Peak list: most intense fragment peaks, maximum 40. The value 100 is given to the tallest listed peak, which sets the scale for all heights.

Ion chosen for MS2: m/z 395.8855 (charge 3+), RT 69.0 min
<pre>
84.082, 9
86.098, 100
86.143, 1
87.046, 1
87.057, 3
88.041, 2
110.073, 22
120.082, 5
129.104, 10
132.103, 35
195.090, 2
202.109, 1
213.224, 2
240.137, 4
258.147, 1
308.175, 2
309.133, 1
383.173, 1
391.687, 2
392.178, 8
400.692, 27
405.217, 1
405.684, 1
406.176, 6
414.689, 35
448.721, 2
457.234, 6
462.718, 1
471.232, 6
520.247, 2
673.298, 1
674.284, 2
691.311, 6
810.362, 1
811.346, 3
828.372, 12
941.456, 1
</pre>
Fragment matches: 132.103 is y1, 258.147 is b2, 405.217 is b3, 520.247 is b4, 691.311 is b6, 828.372 is b7, 414.689 is b7(2+), 941.456 is b8, 471.232 is b8(2+), 240.137 is b2-H2O, 309.133 is b5-NH3(2+), 673.298 is b6-H2O, 674.284 is b6-NH3, 810.362 is b7-H2O, 811.346 is b7-NH3, 405.684 is b7-H2O(2+), 406.176 is b7-NH3(2+), 462.718 is b8-NH3(2+), 195.090 is int. GH, 308.175 is int. GHL, 84.082 is immonium K-NH3, 86.098 is immonium L/I, 87.057 is immonium N, 88.041 is immonium D, 110.073 is immonium H, 120.082 is immonium F
Peptide: KEFDNGHLLL 0.99
Formula: C54H84N14O16
Mass error: +13.2 ppm
Intensity explained: 81%
Bond coverage: 7 of 9
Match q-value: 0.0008
Taxon: Homo sapiens
Measured neutral mass: 1184.635 Da

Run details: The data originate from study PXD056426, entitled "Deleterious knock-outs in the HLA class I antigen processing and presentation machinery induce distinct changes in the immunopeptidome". Sample: Homo sapiens. Sample details: strain: HAP1; material: cultured cells; extract: HLA class I immunopeptides (W6/32 immunoprecipitation). The experiment did not involve protease digestion of the sample. Instrument = Q Exactive HF; fragmentation = HCD.